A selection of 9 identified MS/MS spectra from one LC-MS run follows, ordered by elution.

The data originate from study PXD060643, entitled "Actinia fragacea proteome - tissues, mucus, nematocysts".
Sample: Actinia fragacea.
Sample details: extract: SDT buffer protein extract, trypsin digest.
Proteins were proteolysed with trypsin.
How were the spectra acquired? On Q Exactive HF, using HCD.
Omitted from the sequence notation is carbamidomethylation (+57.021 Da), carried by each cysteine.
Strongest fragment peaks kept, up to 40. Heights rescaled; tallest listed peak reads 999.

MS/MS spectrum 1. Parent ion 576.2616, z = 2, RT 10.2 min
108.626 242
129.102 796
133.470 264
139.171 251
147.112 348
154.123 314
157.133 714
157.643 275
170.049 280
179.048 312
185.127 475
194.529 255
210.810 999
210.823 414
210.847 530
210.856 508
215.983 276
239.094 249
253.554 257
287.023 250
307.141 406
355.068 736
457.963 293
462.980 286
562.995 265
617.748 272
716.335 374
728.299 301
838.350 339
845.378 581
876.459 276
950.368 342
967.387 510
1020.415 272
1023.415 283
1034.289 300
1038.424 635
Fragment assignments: y1 +K at 147.112 | y2 +C at 307.141 | y6 at 838.350 | y7 +E at 967.387 | y8 +A at 1038.424 | b2 +LA at 185.127 | b6 at 716.335 | b7 +E at 845.378 | y1-18 at 129.102 | y7-17 at 950.368 | y8-18 at 1020.415 | a2 at 157.133
Top hit: LAEMRDECK, probability 99%

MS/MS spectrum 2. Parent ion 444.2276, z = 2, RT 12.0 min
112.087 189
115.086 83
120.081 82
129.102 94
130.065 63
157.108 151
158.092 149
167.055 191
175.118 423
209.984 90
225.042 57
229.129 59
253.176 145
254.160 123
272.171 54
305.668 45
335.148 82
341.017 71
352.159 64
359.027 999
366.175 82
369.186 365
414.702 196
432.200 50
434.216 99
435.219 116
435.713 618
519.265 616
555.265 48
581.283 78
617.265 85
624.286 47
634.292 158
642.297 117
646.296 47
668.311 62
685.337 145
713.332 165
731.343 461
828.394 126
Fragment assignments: y1 +R at 175.118 | y4 +WSA at 519.265 | y5 +D at 634.292 | y6 +P at 731.343 | y6(2+) at 366.175 | b2 +RP at 254.160 | b3 +D at 369.186 | b4 +W at 555.265 | b5 +S at 642.297 | b6 +A at 713.332 | y1-18 at 157.108 | y1-17 at 158.092 | y2-17 at 229.129 | y5-17 at 617.265 | b3-17 at 352.159 | b5-18 at 624.286 | a6 at 685.337 | parent-18(2+) at 435.219 | parent-17(2+) at 435.713 | immonium R-17 at 112.087
Top hit: RPDWSAR, probability 99%

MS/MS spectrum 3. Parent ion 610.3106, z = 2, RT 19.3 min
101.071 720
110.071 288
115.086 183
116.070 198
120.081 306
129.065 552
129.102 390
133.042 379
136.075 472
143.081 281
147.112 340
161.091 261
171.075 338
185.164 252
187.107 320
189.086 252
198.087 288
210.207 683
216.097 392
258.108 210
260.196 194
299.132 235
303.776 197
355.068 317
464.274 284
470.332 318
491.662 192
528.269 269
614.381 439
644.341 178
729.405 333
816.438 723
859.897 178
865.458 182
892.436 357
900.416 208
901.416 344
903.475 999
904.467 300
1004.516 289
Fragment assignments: y1 +K at 147.112 | y2 +L at 260.196 | y4 +PI at 470.332 | y6 +SG at 614.381 | y7 +D at 729.405 | y8 +S at 816.438 | y9 +S at 903.475 | y10 +T at 1004.516 | b2 +GA at 129.065 | b3 +S at 216.097 | y1-18 at 129.102 | b3-18 at 198.087 | b4-18 at 299.132 | a2 at 101.071 | internal-ST-28 at 161.091 | internal-ST-18 at 171.075 | internal-ST at 189.086
Top hit: GASTSSDSGPILK, probability 99%

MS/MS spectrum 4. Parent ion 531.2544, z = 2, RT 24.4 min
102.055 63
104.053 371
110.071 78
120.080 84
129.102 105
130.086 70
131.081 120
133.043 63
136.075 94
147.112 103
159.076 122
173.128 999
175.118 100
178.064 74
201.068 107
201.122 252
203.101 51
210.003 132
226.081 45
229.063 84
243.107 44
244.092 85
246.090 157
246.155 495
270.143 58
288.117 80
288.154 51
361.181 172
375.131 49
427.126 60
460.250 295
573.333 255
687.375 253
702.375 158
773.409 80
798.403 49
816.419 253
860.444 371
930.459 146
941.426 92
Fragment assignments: y1 +R at 175.118 | y2 +A at 246.155 | y3 +D at 361.181 | y4 +V at 460.250 | y5 +L at 573.333 | y6 +N at 687.375 | y7 +E at 816.419 | y8 +N at 930.459 | b2 +MN at 246.090 | b3 +E at 375.131 | y7-18 at 798.403 | b2-17 at 229.063 | internal-NE-18 at 226.081 | internal-NE at 244.092 | immonium E at 102.055 | immonium M at 104.053
Top hit: MNENLVDAR, probability 99%

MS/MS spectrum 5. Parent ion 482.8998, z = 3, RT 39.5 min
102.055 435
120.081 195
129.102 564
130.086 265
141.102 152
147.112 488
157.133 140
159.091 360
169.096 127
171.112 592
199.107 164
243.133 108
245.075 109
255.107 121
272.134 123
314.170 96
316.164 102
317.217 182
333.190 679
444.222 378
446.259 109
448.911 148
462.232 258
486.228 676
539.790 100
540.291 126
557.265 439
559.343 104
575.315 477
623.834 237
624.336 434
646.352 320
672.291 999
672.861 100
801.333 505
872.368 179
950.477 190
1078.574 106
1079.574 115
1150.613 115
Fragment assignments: y1 +K at 147.112 | y2 +W at 333.190 | y3 +E at 462.232 | y4 +L at 575.315 | y5 +A at 646.352 | b2 +DR at 272.134 | b4 +VD at 486.228 | b5 +A at 557.265 | b6 +D at 672.291 | b7 +E at 801.333 | b8 +A at 872.368 | y1-18 at 129.102 | y1-17 at 130.086 | y2-17 at 316.164 | y3-18 at 444.222 | b2-17 at 255.107 | internal-LE at 243.133 | internal-DE at 245.075 | internal-EAL at 314.170 | immonium E at 102.055 | immonium W at 159.091
Top hit: DRVDADEALEWK, probability 99%
Looks chimeric with: TPPAKEDFLEGLK/3 at m/z 482.26, with b2 at 199.107 | y3 at 317.217 | y4 at 446.259 | y5 at 559.343 | b6 at 624.336 | y8 at 950.477 | y9 at 1078.574

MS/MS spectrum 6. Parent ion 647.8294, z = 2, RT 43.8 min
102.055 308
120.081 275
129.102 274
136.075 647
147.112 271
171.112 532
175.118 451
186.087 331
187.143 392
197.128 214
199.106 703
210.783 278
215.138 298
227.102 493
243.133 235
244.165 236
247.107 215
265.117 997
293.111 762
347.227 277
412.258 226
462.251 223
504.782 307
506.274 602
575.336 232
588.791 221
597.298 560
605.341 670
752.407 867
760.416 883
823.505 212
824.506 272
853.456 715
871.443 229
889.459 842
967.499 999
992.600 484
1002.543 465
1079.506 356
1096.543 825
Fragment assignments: y1 +R at 175.118 | y4 +TVM at 506.274 | y5 +V at 605.341 | y6 +F at 752.407 | y7 +T at 853.456 | y8 +N at 967.499 | y9 +E at 1096.543 | y10(2+) +P at 597.298 | b2 +TP at 199.106 | y9-17 at 1079.506 | y10-17(2+) at 588.791 | a2 at 171.112 | internal-PE at 227.102 | immonium E at 102.055 | immonium F at 120.081
Top hit: TPENTFVTVMR, probability 90%

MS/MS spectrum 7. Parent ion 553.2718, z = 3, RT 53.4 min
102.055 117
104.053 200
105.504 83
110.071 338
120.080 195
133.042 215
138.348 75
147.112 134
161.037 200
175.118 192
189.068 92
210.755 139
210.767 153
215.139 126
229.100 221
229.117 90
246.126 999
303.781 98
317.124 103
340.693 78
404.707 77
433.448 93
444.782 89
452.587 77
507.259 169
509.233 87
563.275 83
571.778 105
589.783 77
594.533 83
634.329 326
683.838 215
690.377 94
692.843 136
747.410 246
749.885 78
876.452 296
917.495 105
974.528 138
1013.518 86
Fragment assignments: y1 +R at 175.118 | y5 at 634.329 | y6 +L at 747.410 | y7 +E at 876.452 | y8 +H at 1013.518 | y8(2+) at 507.259 | y9(2+) +E at 571.778 | y11(2+) +EL at 692.843 | y9-17(2+) at 563.275 | y11-18(2+) at 683.838 | a1 at 133.042 | a2 at 246.126 | internal-ELEH at 509.233 | immonium E at 102.055 | immonium M at 104.053 | immonium H at 110.071
Top hit: CIELEHELSMLQR, probability 99%

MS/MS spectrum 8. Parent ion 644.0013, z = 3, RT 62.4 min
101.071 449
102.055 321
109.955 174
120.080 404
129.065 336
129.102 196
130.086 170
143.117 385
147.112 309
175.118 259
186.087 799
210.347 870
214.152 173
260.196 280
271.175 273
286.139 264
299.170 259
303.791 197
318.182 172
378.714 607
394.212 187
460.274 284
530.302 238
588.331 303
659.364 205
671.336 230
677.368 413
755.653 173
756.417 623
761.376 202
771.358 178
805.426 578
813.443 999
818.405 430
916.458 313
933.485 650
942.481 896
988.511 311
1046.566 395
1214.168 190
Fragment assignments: y1 +K at 147.112 | y2 +I at 260.196 | y4 +AE at 460.274 | y5 +Q at 588.331 | y6 +A at 659.364 | y7 +P at 756.417 | y7(2+) at 378.714 | y8 +G at 813.443 | y9 +E at 942.481 | b2 +GA at 129.065 | b3 +G at 186.087 | b4 +I at 299.170 | b8 at 671.336 | b9 +F at 818.405 | b11 +AV at 988.511 | y1-18 at 129.102 | y1-17 at 130.086 | a2 at 101.071 | a4 at 271.175 | internal-GID at 286.139 | internal-LGF at 318.182 | immonium E at 102.055 | immonium F at 120.080
Top hit: GAGIDSLGFAVEGPAQAEIK, probability 99%

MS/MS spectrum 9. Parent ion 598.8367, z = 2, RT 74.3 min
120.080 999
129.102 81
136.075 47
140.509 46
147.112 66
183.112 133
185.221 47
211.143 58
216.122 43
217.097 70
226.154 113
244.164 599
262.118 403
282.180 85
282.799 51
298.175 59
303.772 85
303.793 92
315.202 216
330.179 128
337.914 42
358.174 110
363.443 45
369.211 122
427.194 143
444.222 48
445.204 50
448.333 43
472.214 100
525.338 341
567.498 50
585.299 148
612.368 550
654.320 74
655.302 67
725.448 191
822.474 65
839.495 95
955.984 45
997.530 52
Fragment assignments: y1 +K at 147.112 | y2 +P at 244.164 | y3 +A at 315.202 | y5 +PL at 525.338 | y6 +S at 612.368 | y7 +L at 725.448 | y8 +N at 839.495 | b3 +(pyro)-QVF at 358.174 | b4 +N at 472.214 | b5 +L at 585.299 | y1-18 at 129.102 | y2-18 at 226.154 | y3-17 at 298.175 | y8-17 at 822.474 | b6-18 at 654.320 | b6-17 at 655.302 | a2 at 183.112 | a3 at 330.179 | a4 at 444.222 | internal-PL at 211.143 | internal-FN at 262.118 | internal-PLA at 282.180 | internal-SPLA at 369.211 | immonium F at 120.080
Top hit: (pyro)-QVFNLSPLAPK, probability 99%